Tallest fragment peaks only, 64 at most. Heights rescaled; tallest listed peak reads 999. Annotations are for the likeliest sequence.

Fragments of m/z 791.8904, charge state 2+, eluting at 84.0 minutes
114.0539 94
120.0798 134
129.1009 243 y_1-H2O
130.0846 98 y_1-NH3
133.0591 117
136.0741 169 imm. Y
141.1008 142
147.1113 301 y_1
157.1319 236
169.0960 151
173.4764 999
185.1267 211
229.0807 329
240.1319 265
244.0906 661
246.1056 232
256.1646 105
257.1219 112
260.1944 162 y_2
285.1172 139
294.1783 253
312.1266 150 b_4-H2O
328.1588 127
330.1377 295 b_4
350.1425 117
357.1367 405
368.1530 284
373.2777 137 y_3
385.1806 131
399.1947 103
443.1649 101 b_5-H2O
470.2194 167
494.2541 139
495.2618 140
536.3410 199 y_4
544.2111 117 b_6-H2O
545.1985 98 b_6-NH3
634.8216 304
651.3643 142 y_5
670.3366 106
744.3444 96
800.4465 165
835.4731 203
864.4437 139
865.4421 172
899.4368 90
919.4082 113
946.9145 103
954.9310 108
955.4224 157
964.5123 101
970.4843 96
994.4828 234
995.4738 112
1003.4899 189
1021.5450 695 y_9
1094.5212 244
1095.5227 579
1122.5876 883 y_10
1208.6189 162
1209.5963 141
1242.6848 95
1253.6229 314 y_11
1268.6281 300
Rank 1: GGNTMTGEALDYLLK
Posterior probability: 0.99
Modifications: none | Formula: C68H111N17O24S | Mass error: -2.9 ppm | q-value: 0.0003 | Order taken from the database: G1-T4, G7-L10

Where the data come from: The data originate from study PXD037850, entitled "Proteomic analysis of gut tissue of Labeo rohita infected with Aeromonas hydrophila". The specimen is from Labeo rohita. Experimental condition: material: intestine tissue; treatment: vehicle (PBS injection); time: 48 hours post infection. The protease here was trypsin. The peptide ions were fragmented by HCD; the mass spectrometer was Orbitrap Fusion.